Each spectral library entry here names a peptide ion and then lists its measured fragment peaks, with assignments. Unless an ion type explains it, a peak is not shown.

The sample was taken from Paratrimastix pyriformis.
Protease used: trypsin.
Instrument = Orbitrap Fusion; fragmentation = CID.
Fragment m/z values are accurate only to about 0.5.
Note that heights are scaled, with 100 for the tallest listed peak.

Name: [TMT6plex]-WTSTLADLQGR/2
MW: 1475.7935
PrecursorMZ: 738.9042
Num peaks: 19
388.29 6 a1
416.27 13 b1
473.20 100 y4
474.10 4 y4 13C
517.40 8 b2
588.37 4 y5
604.35 6 b3
705.60 28 b4
729.87 37 precursor-H2O++
772.47 10 y7
818.55 15 b5
873.41 12 y8
889.42 7 b6
960.56 16 y9
1004.63 100 b7
1061.65 33 y10
1117.74 7 b8
1245.77 7 b9
1302.80 7 b10
Probability: 0.99

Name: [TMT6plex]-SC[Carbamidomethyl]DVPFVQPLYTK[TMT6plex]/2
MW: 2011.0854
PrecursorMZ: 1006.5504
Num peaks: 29
376.30 5 y1
477.33 14 y2 or b2
592.23 100 b3
593.20 9 b3 13C
640.34 13 y3
663.38 6 a4
691.29 54 b4
692.31 3 b4 13C
753.50 2 y4
788.29 3 b5
850.57 62 y5
935.45 15 b6
936.59 1 b6 13C
960.59 6 y6-H2O
961.66 16 y6-NH3
978.84 19 y6
997.72 10 precursor-H2O++
1034.53 19 b7
1077.70 6 y7
1162.69 41 b8
1163.67 6 b8 13C
1224.85 4 y8
1321.90 86 y9
1323.00 16 y9 13C
1372.89 7 b10
1420.96 45 y10
1422.11 10 y10 13C
1535.92 11 y11 or b11
1636.87 3 b12
Probability: 0.99